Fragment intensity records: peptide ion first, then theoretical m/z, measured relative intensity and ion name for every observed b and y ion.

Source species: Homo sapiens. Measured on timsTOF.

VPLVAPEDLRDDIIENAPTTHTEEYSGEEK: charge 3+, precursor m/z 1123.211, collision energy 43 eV
1586.252|16% y28++
1507.655|22% y13+
1482.217|41% b27++
1480.176|33% y26++
1453.706|7% b26++
1444.657|18% y25++
1274.096|40% y22++
1205.652|63% b11+
1149.092|58% b21++
1081.990|39% y19++
1080.563|31% b20++
970.400|48% y8+
930.989|51% b17++
846.871|41% y15++
838.449|52% b15++
821.440|65% b8+
789.850|46% y14++
754.331|78% y13++
717.385|46% b13++
712.315|45% y6+
655.281|16% y11++
604.757|85% y10++
545.816|44% b10++
480.318|14% b5+
409.281|100% b4+
310.213|37% b3+

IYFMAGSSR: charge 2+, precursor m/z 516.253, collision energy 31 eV
918.414|36% y8+
755.350|100% y7+
626.301|10% b5+
608.282|56% y6+
555.264|7% b4+
477.242|52% y5+
424.223|10% b3+
406.204|24% y4+
277.155|23% b2+

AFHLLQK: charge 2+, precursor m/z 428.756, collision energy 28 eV
785.467|5% y6+
638.398|36% y5+
582.340|39% b5+
501.340|44% y4+
469.256|30% b4+
388.255|100% y3+
356.172|41% b3+
275.171|25% y2+

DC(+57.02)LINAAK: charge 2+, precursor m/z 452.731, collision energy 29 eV
789.429|30% y7+
687.313|23% b6+
629.398|52% y6+
516.314|100% y5+
403.230|30% y4+
389.149|33% b3+
289.187|3% y3+
276.065|90% b2+

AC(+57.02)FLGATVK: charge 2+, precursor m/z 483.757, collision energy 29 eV
895.471|25% y8+
735.440|100% y7+
588.372|51% y6+
475.287|61% y5+
347.229|90% y3+
232.075|82% b2+

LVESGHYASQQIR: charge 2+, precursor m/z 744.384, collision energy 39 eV
1275.608|56% y11+
1146.565|50% y10+
1059.533|24% y9+
1002.512|100% y8+
865.453|44% y7+
857.415|76% b8+
786.378|36% b7+
702.389|81% y6+
631.352|61% y5+
623.315|88% b6+
544.320|45% y4+
288.203|69% y2+